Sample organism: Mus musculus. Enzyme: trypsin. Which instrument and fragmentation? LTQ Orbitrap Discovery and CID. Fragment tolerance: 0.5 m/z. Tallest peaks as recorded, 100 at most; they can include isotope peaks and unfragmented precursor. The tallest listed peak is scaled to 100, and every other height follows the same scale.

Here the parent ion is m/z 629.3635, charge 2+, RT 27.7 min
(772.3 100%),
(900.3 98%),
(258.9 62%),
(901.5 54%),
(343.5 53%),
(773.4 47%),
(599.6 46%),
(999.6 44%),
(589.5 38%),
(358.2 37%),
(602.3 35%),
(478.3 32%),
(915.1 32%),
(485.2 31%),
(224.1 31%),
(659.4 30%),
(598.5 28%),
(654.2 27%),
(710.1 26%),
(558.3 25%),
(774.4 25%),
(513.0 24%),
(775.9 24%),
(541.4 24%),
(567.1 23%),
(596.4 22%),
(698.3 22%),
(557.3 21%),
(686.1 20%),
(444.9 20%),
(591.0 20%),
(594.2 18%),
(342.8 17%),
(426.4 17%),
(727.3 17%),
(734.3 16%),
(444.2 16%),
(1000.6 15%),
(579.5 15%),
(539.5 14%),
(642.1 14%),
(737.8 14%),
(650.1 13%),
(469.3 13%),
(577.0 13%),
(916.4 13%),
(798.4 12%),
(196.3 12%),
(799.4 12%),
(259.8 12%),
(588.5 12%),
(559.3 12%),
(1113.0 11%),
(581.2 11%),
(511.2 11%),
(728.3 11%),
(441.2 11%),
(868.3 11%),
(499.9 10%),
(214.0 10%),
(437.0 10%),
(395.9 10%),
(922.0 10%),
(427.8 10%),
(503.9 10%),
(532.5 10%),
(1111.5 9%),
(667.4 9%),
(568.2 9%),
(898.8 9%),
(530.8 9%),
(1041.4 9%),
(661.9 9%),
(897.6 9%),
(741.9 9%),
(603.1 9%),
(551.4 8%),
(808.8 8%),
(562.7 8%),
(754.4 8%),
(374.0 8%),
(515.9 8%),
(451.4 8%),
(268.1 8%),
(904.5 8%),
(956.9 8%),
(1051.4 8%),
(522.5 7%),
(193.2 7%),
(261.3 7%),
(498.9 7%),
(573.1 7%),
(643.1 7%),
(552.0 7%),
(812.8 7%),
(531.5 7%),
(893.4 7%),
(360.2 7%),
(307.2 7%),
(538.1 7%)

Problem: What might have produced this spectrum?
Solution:
- (+57.02)-SNVKIQSTPVK | very likely

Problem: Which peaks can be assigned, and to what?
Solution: b2+ (258.9); y3+ (343.5); b3+ (358.2); y4+ (444.2); b4-NH3+ (469.3); y5+ (531.5); b5+ (599.6); y6+ (659.4); b6+ (727.3); y7+ (772.3); y7+ iso1 (773.4); b8-H2O+ (897.6); y8+ (900.3); y8+ iso1 (901.5); y9+ (999.6); y9+ iso1 (1000.6); b10+ (1111.5)

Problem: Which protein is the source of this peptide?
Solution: Ras-related protein Rab-1A (Rab1a, P62821), residues 188 to 198.

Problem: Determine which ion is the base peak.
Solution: It is y7+ at m/z 772.3: the last 7 residues (IQSTPVK), charge 1+.

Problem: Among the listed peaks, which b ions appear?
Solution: b2, b3, b5, b6 and b10.

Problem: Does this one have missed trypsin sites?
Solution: 1 missed, following K4.